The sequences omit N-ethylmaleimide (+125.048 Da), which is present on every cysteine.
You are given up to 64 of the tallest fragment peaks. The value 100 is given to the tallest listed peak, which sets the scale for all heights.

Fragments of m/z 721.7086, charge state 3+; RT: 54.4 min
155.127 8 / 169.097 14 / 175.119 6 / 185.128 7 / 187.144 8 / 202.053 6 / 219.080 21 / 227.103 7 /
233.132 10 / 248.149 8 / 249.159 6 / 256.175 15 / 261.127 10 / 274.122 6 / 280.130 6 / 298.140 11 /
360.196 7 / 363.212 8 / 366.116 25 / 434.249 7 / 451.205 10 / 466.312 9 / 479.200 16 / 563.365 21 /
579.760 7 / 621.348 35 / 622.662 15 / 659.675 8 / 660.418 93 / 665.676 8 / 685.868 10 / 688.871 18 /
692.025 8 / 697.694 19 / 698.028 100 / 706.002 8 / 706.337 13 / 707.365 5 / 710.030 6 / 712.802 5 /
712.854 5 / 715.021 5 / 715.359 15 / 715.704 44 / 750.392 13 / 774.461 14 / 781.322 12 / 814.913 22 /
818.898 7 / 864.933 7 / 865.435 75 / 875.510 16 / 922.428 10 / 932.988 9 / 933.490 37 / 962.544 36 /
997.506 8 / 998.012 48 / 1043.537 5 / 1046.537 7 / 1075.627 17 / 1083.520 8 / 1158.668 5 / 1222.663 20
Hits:
1. APEK[Label:13C(6)15N(2)]TEEELR[Label:13C(6)15N(4)]GYSQIQTR[Label:13C(6)15N(4)] (0.99)
Modified residues: a heavy SILAC label on K4, a heavy SILAC label on R10 and a heavy SILAC label on R18
Error: +3.6 ppm
Matched intensity: 46%
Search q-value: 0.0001
Protein's organism: Drosophila melanogaster
Measured neutral mass: 2162.104 Da
Peak annotations:
- b(2), 169.097
- y(1), 185.128
- b(3)-H2O, 280.130
- b(3), 298.140
- int. PEK[Label:13C(6)15N(2)], 363.212
- b(4), 434.249
- y(10) 2+, 621.348
- y(15) 3+, 622.662
- y(16) 3+, 665.676
- y(11) 2+, 685.868
- y(17) 3+, 698.028
- precursor-H2O 3+, 715.704
- y(12) 2+, 750.392
- y(13) 2+, 814.913
- b(14) 2+, 818.898
- y(14) 2+, 865.435
- b(8), 922.428
- y(15) 2+, 933.490
- y(16) 2+, 998.012
- y(17) 2+, 1046.537

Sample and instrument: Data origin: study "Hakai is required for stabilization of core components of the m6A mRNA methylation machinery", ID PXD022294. Sampled organism(s): Drosophila melanogaster. Conditions of this sample: strain: S2R+; material: cells; silac mix: Hakai knockdown (heavy) vs lacZ control knockdown (light), forward. enzyme=trypsin. Fragment spectra were generated by HCD and measured on Q Exactive Plus.